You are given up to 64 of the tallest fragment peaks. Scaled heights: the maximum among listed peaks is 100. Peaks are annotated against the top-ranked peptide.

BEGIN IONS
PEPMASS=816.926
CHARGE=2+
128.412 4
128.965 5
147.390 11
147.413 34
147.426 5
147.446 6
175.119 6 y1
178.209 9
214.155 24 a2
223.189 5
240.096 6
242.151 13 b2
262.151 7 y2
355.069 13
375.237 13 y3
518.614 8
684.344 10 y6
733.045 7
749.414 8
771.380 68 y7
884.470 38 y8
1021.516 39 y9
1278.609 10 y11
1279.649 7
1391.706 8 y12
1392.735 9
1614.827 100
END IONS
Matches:
- QLIEQHLSGHDLSR - 99%
Backbone bonds with an ion: 9 of 13
Species: Trichoplusia ni
Precursor neutral mass: 1631.837 Da

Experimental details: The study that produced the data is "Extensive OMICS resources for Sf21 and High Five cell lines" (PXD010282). The study's record names Spodoptera frugiperda and Trichoplusia ni. Sample conditions: strain: High Five; material: cells; extract: tryptic peptides, high pH reversed-phase prefractionated; method: MaxQuant Andromeda peak list, HCD FTMS. For digestion, trypsin was used. Fragment m/z values are singly charged equivalents where a charge could be assigned, and as recorded otherwise.